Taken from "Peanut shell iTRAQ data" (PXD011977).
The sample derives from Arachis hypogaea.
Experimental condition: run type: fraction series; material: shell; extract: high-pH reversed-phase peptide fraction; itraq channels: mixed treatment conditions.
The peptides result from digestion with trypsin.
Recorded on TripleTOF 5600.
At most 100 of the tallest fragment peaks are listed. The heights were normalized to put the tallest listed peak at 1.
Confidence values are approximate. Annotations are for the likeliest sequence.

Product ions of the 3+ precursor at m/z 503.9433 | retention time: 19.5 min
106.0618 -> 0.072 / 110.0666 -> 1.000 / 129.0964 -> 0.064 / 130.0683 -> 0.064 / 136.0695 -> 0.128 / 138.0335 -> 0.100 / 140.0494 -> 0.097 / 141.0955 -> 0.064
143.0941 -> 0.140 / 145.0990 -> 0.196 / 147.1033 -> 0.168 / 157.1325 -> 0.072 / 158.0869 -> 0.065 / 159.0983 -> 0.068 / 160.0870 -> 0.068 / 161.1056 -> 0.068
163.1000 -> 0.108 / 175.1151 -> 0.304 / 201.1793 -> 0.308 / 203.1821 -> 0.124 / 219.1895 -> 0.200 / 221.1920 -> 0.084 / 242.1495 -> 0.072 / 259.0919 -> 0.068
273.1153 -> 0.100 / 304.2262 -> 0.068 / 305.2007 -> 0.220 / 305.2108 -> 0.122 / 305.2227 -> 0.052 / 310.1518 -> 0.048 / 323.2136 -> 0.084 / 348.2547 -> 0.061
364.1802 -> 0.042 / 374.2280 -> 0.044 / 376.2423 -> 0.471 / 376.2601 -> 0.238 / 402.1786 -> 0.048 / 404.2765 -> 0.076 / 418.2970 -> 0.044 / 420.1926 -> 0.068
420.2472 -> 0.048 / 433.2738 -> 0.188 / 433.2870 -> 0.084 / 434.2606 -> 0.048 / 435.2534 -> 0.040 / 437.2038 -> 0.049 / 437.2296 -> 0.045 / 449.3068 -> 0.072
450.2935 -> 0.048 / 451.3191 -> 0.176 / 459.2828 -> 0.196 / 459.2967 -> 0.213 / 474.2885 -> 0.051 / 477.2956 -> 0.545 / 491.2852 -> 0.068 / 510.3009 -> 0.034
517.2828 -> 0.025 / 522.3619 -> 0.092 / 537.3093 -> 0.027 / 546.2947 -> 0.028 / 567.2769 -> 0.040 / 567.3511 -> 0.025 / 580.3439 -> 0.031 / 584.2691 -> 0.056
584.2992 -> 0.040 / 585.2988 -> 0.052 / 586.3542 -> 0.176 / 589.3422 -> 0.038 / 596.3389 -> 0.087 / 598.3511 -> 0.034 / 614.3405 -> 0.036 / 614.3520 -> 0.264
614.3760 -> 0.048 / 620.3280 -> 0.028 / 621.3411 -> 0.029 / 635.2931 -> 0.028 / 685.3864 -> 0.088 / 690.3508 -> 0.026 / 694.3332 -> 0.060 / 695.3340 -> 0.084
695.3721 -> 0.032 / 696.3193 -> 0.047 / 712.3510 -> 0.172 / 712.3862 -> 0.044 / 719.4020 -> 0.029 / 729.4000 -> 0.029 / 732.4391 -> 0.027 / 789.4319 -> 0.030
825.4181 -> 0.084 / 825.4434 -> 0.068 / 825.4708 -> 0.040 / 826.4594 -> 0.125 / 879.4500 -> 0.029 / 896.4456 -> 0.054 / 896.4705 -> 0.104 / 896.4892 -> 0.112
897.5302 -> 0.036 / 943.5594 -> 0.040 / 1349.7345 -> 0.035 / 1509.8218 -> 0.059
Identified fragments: {"175.12": "y1 +R", "437.20": "y3 +FD", "584.27": "y4 +F", "712.35": "y5 +Q", "825.42": "y6 +I", "896.47": "y7 +A", "376.24": "b1 +[iTRAQ8plex]-A", "477.30": "b2 +T", "614.35": "b3 +H", "685.39": "b4 +A", "537.31": "b7 2+ +IQF", "273.12": "y2-NH3", "420.19": "y3-NH3", "694.33": "y5-H2O", "879.45": "y7-NH3", "459.28": "b2-H2O", "596.34": "b3-H2O", "348.25": "a1", "449.31": "a2", "586.35": "a3", "310.15": "internal-THA", "305.21": "cleaved tag"}
Candidate sequences:
- [iTRAQ8plex]-ATHAIQFFDR 0.99
Modified residues: an iTRAQ 8-plex tag on the N-terminus; Elemental formula: C62[13C]7H104N19[15N]O18; Calculated mass: 1508.8043 Da; Precursor error: +2.5 ppm; Matched intensity: 32%; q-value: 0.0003; Source protein: Pentacotripeptide-repeat region of PRORP domain-containing protein (Ahy_B01g056605, A0A445AZ87); Observed mass: 1508.808 Da